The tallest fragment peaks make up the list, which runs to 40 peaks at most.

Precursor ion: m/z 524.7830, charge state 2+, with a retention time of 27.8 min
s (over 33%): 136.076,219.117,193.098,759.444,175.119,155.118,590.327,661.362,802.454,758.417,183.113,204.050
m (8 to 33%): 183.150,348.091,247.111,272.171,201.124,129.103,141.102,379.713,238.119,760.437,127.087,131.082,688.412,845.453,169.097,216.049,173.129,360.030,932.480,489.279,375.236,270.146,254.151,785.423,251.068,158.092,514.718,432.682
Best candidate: M[Oxidation]VNAAK[Carbamyl]SLR [probable]
Mods: oxidation on M1 and carbamylation on K6; Molecular formula: C42H77N15O14S; Theoretical neutral mass: 1047.5495 Da; Intensity explained: 26%; Protein match: 5-methyltetrahydropteroyltriglutamate--homocysteine methyltransferase (metE, A0A918PYZ1); Precursor neutral mass: 1047.551 Da
Annotation:
y1-NH3: 158.092
y1: 175.119
b2-CH4SO: 183.113
a2: 219.117
b2: 247.111
y3: 375.236
y6: 688.412
y7-NH3: 785.423
y7: 802.454

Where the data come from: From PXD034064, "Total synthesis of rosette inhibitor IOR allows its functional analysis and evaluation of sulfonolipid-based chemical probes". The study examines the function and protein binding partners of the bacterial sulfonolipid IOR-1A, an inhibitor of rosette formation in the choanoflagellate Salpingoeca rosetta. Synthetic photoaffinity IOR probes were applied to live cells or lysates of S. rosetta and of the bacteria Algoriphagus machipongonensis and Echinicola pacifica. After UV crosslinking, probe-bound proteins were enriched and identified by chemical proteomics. The protease used was trypsin.